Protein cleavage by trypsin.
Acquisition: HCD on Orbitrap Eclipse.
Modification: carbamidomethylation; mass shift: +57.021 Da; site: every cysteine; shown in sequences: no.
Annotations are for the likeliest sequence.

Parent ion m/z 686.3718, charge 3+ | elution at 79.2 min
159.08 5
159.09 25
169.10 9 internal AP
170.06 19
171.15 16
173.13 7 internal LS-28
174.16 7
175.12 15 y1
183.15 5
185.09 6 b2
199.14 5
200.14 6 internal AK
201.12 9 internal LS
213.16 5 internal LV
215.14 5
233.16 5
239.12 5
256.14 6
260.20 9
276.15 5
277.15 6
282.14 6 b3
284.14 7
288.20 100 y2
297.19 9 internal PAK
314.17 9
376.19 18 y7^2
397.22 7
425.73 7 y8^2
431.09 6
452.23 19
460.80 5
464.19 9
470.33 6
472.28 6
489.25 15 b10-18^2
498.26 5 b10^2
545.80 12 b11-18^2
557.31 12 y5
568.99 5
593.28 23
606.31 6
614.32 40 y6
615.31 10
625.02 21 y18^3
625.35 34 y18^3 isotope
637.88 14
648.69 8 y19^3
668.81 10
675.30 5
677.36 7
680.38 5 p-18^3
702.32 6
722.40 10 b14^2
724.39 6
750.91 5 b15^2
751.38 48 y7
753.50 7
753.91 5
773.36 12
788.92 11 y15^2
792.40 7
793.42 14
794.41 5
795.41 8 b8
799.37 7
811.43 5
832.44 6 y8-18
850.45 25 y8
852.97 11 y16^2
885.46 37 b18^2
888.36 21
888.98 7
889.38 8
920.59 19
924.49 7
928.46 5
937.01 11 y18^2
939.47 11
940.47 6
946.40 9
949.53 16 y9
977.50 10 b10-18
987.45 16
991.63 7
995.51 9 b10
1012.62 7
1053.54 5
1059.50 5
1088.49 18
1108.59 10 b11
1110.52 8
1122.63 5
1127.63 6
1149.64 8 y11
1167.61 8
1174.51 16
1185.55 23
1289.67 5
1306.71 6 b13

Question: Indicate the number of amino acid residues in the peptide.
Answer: Residue count: 20.

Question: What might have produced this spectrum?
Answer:
- (+42.01)-AAPAKAENLSLVVHGPGDIR	almost certain, 99%
Another precursor seems to contribute: VVDLM(+15.99)AYMASKE, 2+, precursor 686.83. Ions: b2 199.14, y2 276.15, b3 314.17, y7 799.37, y8 946.40, y10 1174.51